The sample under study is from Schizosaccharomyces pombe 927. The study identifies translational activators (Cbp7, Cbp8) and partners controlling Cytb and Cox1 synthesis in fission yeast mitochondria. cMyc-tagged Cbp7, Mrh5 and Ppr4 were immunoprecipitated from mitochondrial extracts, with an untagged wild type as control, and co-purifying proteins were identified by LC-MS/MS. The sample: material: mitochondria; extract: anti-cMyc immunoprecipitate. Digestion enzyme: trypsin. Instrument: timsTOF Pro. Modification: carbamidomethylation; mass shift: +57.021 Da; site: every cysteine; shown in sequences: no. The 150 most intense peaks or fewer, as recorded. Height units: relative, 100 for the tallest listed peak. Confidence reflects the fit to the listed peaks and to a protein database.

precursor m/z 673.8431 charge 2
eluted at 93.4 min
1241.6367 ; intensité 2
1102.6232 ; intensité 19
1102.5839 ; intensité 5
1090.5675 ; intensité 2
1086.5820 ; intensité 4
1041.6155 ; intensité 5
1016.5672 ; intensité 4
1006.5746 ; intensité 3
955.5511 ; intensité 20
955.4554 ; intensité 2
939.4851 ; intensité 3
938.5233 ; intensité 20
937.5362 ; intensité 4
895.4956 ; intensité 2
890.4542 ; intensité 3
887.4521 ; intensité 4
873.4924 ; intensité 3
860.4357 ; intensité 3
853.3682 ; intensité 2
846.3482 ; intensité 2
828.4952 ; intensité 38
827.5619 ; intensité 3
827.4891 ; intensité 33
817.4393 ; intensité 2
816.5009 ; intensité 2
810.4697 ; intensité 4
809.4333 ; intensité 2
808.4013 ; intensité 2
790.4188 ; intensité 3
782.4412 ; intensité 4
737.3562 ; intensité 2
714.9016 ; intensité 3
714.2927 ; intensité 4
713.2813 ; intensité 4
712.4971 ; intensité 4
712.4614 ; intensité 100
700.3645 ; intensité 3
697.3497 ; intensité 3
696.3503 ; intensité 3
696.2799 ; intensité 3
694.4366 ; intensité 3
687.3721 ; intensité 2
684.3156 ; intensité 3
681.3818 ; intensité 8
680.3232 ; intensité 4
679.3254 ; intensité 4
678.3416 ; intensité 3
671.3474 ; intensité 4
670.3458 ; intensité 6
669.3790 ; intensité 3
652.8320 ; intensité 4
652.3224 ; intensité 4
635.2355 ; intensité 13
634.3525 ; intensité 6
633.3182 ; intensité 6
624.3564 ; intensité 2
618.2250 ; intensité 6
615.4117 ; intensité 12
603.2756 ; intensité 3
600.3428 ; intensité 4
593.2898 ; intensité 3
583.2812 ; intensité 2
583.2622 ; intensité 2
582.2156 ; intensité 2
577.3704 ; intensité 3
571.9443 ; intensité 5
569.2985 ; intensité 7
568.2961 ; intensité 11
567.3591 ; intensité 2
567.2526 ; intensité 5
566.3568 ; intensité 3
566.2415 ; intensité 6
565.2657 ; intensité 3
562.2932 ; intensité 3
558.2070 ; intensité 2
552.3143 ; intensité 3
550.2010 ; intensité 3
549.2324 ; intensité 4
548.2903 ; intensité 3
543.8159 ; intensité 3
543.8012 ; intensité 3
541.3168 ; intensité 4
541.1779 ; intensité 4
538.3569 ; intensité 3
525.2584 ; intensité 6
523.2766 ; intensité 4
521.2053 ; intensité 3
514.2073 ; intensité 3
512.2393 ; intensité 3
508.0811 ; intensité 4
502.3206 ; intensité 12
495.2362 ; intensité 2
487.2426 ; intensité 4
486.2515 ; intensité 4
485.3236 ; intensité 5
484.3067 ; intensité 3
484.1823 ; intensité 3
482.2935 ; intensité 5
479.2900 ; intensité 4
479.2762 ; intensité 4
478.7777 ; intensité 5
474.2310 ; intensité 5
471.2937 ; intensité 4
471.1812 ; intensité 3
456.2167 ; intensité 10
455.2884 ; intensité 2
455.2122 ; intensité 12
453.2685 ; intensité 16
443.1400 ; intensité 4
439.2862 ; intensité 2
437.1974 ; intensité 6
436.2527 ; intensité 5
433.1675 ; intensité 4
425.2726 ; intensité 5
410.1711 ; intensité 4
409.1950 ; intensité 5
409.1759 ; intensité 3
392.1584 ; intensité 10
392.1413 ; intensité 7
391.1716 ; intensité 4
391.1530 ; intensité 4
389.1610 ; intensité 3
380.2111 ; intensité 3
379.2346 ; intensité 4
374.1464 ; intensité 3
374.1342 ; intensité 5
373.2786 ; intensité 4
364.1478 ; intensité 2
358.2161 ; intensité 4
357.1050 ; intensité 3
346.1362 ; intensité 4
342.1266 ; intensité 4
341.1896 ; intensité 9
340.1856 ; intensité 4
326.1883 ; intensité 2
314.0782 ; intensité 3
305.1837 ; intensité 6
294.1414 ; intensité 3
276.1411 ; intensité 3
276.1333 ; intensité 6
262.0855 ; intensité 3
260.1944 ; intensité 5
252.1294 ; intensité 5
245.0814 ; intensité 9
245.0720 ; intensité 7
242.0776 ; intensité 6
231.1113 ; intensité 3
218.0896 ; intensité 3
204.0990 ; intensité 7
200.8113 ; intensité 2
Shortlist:
- DEFQDPLELLK: 0.99
Precursor error: -3.6 ppm | Cleavages seen: 8 of 10 | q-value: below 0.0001 | Source protein: Protein transport protein use1 (use1, O13785) | Location: 18-28
Fragment ions: 260.1944 = y2, 373.2786 = y3, 502.3206 = y4, 615.4117 = y5, 712.4614 = y6, 827.4891 = y7, 955.5511 = y8, 1102.6232 = y9, 245.0814 = b2, 392.1413 = b3, 635.2355 = b5, 484.3067 = y4-18, 810.4697 = y7-17, 937.5362 = y8-18, 938.5233 = y8-17, 374.1342 = b3-18, 364.1478 = a3, 340.1856 = internal PLE, 453.2685 = internal PLEL, 455.2122 = internal DPLE, 566.3568 = internal PLELL